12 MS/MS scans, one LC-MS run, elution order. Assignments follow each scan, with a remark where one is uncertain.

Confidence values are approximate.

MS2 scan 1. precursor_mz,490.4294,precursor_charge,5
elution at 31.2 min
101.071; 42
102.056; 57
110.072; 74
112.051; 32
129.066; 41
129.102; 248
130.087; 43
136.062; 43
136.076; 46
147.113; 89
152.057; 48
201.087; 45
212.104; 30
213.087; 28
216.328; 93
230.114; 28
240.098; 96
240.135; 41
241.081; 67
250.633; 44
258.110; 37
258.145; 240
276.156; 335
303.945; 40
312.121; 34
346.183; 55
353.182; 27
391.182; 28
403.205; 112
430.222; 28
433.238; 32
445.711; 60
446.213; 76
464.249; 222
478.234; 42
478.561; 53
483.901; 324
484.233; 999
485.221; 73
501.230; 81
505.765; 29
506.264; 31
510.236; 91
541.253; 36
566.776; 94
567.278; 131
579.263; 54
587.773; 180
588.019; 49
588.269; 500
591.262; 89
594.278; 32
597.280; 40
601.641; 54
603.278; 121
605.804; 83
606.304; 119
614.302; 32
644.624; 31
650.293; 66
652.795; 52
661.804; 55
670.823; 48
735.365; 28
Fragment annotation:
346.183  y4
403.205  y5
250.633  y6++
614.302  y8
594.278  y18+++
484.233  b9++
650.293  b18+++
597.280  y8-NH3
212.104  internal-GGP
101.071  immonium Q
102.056  immonium E
110.072  immonium H
Top hit: VSTHDQELGHLNNHHN(deam)GGPGGGGR
Conf.: 20%
Lower-ranked matches: QESEQGPC(cam)RRHMEASLQEFK via the M+1 peak (prob. 5%); VSTHDQELGHLNN(deam)HHNGGPGGGGR (prob. 5%)
Precursor neutral mass: 2447.111 Da

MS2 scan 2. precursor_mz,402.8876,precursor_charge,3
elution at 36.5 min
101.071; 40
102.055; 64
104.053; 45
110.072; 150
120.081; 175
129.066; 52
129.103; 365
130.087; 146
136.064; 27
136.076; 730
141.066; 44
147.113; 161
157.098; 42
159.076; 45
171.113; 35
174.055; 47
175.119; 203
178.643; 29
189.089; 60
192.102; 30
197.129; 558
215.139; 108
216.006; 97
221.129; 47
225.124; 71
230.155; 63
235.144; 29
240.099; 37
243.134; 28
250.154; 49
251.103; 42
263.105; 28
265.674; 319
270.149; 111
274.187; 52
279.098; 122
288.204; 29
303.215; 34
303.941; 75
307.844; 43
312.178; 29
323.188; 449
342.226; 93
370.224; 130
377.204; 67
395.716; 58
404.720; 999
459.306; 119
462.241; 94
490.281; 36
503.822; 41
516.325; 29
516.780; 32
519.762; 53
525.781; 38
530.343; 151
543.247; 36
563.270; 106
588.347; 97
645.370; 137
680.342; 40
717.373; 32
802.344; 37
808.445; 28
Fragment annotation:
147.113  y1
377.204  y3
490.281  y4
525.781  y8++
250.154  b4++
717.373  b5
129.103  y1-H2O
130.087  y1-NH3
516.780  y8-H2O++
102.055  immonium E
Top hit: RKVDW(diox)LTEK
Conf.: 40%
Precursor neutral mass: 1205.641 Da

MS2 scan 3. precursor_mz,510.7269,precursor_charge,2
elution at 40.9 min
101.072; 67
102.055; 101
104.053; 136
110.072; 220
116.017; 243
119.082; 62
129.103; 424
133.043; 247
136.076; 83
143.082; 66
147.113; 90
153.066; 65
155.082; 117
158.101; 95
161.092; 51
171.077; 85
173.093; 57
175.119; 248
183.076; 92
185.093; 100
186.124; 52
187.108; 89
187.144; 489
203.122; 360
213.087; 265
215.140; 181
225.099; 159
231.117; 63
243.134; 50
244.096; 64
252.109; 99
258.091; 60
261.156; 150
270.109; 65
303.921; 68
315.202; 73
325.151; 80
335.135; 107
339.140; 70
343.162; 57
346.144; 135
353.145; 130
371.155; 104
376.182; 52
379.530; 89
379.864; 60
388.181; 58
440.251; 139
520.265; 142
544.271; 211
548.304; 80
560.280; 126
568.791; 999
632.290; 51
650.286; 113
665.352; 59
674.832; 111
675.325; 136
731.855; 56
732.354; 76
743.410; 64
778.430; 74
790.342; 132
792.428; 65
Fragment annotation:
147.113  y1
261.156  y2
376.182  y3
544.271  y5
790.342  y7
231.117  b2
346.144  b3
129.103  y1-H2O
203.122  a2
104.053  immonium M
Top hit: MVDMPAN(deam)NK
Conf.: 80%
Precursor neutral mass: 1019.439 Da

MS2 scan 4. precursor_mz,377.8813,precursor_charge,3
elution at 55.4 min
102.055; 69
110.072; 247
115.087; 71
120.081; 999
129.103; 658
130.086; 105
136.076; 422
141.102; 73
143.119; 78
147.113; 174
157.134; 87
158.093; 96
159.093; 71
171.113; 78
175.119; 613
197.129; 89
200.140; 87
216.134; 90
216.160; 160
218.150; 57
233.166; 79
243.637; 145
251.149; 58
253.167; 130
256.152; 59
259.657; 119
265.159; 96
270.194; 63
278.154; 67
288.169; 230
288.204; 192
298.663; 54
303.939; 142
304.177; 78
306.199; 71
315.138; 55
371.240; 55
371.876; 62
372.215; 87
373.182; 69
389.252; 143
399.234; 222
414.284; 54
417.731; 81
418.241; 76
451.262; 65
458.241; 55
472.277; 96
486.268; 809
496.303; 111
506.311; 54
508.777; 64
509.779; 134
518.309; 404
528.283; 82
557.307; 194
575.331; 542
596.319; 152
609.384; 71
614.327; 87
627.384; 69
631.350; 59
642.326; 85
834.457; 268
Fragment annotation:
175.119  y1
288.204  y2
518.309  y4
259.657  y4++
575.331  y5
288.169  y5++
509.779  y9++
270.194  b2
371.240  b3
486.268  b4
243.637  b4++
557.307  b5
614.327  b6
158.093  y1-NH3
253.167  b2-NH3
596.319  b6-H2O
298.663  b6-H2O++
371.876  precursor-H2O+++
197.129  internal-T(-h2o)L
373.182  internal-RTD
120.081  immonium F
Top hit: IRTDAGFT(-h2o)LR
Conf.: 70%
Precursor neutral mass: 1130.622 Da

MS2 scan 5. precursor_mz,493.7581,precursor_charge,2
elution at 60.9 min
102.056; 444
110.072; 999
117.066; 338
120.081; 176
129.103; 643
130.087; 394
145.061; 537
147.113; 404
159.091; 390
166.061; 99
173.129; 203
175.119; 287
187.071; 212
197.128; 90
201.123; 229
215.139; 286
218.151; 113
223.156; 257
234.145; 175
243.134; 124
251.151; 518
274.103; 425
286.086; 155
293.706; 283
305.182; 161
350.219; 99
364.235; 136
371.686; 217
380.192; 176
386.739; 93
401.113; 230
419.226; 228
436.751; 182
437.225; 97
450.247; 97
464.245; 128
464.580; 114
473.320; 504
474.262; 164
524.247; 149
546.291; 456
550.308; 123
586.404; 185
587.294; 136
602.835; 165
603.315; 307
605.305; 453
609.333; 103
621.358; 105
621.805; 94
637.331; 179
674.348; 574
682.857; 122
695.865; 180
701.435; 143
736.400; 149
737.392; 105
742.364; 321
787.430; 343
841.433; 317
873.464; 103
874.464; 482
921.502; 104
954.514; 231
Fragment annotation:
175.119  y1
473.320  y4
586.404  y5
293.706  y5++
701.435  y6
386.739  y7++
286.086  b3
401.113  b4
Top hit: C(pyrocam)AADLGLKR
Conf.: 40%
Precursor neutral mass: 985.502 Da

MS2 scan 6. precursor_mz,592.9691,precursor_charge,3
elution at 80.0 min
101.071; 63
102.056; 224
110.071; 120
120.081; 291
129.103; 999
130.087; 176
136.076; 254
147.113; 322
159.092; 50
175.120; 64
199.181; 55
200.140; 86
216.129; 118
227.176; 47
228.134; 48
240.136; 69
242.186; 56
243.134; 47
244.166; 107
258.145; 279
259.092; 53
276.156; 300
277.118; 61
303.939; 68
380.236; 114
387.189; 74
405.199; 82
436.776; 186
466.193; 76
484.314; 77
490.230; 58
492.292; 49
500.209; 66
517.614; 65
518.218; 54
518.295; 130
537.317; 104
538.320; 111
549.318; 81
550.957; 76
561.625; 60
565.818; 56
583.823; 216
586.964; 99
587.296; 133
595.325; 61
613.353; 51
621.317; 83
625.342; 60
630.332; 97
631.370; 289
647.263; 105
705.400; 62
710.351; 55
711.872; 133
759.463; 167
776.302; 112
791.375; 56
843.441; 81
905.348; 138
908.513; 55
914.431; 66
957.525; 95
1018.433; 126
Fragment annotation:
147.113  y1
276.156  y2
405.199  y3
631.370  y5
759.463  y6
380.236  y6++
436.776  y7++
565.818  y9++
630.332  y10++
711.872  y11++
517.614  y12+++
518.218  b4
647.263  b5
776.302  b6
905.348  b7
1018.433  b8
129.103  y1-H2O
130.087  y1-NH3
258.145  y2-H2O
387.189  y3-H2O
613.353  y5-H2O
492.292  y8-H2O++
500.209  b4-H2O
621.317  b10-H2O++
102.056  a1
490.230  a4
586.964  precursor-H2O+++
587.296  precursor-NH3+++
199.181  internal-LL-CO
227.176  internal-LL
242.186  internal-IK
243.134  internal-EI
259.092  internal-EE
484.314  internal-EIKL
136.076  immonium Y
Top hit: ED(-h2o)KYEEEIKLLEEK
Conf.: 55%
Lower-ranked matches: E(-h2o)DKYEEEIKLLEEK (prob. 35%)
Precursor neutral mass: 1775.885 Da

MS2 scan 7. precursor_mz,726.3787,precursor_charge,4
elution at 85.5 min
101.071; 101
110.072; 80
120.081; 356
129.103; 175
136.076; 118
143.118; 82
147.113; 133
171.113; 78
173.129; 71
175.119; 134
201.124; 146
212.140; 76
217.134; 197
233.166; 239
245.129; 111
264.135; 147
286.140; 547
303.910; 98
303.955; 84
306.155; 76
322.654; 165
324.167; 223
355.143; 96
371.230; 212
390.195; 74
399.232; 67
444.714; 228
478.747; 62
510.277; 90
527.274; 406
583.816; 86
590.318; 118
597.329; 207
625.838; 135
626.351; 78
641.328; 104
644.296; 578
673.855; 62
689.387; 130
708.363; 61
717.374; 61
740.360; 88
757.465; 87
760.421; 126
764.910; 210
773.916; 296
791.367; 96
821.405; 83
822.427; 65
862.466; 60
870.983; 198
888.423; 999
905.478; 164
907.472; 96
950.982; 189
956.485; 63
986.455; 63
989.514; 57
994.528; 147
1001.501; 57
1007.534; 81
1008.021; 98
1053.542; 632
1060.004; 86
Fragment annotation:
175.119  y1
644.296  y5
322.654  y5++
791.367  y6
888.423  y7
444.714  y7++
1001.501  y8
324.167  b3
708.363  b7
673.855  b13++
773.916  b15++
822.427  b16++
870.983  b17++
950.982  b18++
1007.534  b19++
306.155  b3-H2O
764.910  b15-H2O++
862.466  b17-NH3++
173.129  internal-SL-CO
201.124  internal-SL
217.134  internal-PF-CO
245.129  internal-PF
355.143  internal-PPC(cam)
101.071  immonium Q
110.072  immonium H
120.081  immonium F
Top hit: SVHPSLSADKPQVLSPPC(cam)LPFPQEDR via the M+1 peak
Conf.: 90%
Molecular formula: C128H201N35O40S | Precursor neutral mass: 2901.486 Da (M+1 peak)

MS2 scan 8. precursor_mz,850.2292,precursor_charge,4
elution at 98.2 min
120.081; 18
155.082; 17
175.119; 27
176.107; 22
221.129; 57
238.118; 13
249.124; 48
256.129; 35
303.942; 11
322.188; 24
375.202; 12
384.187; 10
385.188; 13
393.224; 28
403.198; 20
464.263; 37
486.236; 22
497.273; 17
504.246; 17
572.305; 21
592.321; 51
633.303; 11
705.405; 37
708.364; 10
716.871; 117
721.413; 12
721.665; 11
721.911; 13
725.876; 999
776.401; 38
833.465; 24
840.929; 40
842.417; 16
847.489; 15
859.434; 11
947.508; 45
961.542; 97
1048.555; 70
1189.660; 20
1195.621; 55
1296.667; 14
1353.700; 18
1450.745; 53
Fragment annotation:
175.119  y1
1189.660  y11
961.542  y27+++
384.187  b5-H2O
497.273  b6-H2O
120.081  immonium F
Top hit: AASATLPPITVTPVVNKNTGKFPSPVTVYASIR via the M+1 peak
Conf.: 55%
Precursor neutral mass: 3396.888 Da (M+1 peak)

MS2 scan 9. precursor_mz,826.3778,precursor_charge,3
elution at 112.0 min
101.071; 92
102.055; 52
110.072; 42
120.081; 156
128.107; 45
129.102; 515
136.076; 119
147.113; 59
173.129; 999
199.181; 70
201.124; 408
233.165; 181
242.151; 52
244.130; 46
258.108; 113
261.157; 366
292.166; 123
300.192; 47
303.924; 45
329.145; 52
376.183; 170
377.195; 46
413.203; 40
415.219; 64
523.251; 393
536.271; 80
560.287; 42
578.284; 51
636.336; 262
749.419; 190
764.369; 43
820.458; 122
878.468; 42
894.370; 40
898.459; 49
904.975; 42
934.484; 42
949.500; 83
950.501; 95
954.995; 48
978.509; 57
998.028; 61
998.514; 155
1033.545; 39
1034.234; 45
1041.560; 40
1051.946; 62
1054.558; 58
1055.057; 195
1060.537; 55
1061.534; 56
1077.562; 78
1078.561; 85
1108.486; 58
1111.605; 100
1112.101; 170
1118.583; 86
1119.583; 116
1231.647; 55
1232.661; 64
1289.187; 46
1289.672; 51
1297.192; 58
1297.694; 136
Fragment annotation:
147.113  y1
894.370  y13++
1051.946  y16++
1108.486  y17++
261.157  b2
129.102  y1-H2O
233.165  a2
102.055  immonium E
120.081  immonium F
Top hit: FLLDTVDFC(cam)DTWERLEEC(cam)K via the M+1 peak
Conf.: 60%
Precursor neutral mass: 2476.112 Da (M+1 peak)

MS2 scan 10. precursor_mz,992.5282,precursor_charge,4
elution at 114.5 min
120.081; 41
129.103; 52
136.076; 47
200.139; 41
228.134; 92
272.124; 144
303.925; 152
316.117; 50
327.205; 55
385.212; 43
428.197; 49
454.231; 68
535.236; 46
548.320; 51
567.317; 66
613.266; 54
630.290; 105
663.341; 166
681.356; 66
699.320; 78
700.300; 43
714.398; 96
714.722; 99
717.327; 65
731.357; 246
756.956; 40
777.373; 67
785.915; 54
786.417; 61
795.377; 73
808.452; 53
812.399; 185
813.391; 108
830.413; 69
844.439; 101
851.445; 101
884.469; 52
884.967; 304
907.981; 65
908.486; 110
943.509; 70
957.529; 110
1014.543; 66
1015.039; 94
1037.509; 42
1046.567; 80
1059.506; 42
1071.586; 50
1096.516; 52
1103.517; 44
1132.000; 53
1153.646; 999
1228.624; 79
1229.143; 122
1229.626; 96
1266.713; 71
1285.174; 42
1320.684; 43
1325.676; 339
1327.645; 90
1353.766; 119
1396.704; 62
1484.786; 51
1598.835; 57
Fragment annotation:
1228.624  y10
1325.676  y11
663.341  y11++
1396.704  y12
1046.567  b10
785.915  b15++
851.445  b16++
907.981  b17++
957.529  b18++
1014.543  b19++
714.398  b20+++
1285.174  b24++
1320.684  b25++
129.103  y1-H2O
200.139  y2-H2O
120.081  b2-NH3++
844.439  b8-H2O
316.117  internal-EEG
327.205  internal-LVN
136.076  immonium Y
786.417  b15++ M+1
908.486  b17++ M+1
1015.039  b19++ M+1
1229.626  y10 M+1
Top hit: RVAADTFTALKNPNAMLVNLEEGLAPTYQDVLYQAK via the M+2 peak
Conf.: 85%
Molecular formula: C177H282N46O55S | Precursor neutral mass: 3966.084 Da (M+2 peak)

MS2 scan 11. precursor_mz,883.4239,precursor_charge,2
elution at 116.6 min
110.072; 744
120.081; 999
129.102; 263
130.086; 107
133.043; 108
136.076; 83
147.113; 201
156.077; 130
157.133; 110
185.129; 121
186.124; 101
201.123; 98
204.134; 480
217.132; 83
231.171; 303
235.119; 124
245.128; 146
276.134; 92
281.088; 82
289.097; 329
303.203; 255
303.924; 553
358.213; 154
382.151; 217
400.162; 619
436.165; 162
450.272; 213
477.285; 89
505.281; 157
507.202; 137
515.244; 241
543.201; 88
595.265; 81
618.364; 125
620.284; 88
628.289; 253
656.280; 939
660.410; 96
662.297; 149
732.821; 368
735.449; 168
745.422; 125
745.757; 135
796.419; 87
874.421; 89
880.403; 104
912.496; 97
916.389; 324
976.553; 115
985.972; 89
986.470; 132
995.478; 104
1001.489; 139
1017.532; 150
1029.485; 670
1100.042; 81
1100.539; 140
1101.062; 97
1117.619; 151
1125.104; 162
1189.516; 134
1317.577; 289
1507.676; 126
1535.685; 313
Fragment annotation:
231.171  y2
543.201  b4
656.280  b5
916.389  b7
1029.485  b8
515.244  b8++
1189.516  b9
595.265  b9++
1317.577  b10
732.821  b11++
1535.685  b12
133.043  a1
628.289  a5
1001.489  a8
1507.676  a12
874.421  precursor-H2O++
436.165  internal-C(cam)QF
507.202  internal-C(cam)QFA
662.297  internal-PYIC(cam)Q
120.081  immonium F
136.076  immonium Y
Top hit: C(cam)RDQ(-nh3)LPYIC(cam)QFAIV
Conf.: 70%
Precursor neutral mass: 1764.833 Da

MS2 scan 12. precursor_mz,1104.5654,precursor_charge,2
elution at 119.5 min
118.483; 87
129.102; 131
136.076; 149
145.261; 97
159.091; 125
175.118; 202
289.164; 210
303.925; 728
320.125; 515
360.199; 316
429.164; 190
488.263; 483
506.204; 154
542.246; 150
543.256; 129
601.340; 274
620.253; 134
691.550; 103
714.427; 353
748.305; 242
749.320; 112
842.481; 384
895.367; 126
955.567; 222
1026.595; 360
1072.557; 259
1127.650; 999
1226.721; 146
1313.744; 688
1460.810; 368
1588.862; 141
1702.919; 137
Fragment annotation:
175.118  y1
289.164  y2
360.199  y3
488.263  y4
601.340  y5
714.427  y6
842.481  y7
955.567  y8
1026.595  y9
1127.650  y10
1226.721  y11
1313.744  y12
1460.810  y13
1588.862  y14
1702.919  y15
320.125  b2
506.204  b3
620.253  b4
748.305  b5
895.367  b6
159.091  immonium W
Top hit: TW(diox)WNQFSVTALQLLQANR
Conf.: 85%
Molecular formula: C100H150N28O29 | Precursor neutral mass: 2207.116 Da

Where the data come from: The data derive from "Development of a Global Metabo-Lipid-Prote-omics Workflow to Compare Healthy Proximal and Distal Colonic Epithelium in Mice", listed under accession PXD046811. Biological source: Mus musculus. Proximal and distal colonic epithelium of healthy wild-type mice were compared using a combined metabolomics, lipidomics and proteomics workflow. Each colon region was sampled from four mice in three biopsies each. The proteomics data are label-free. Cleavage enzyme: trypsin. Spectra were recorded on Q Exactive HF-X using HCD fragmentation.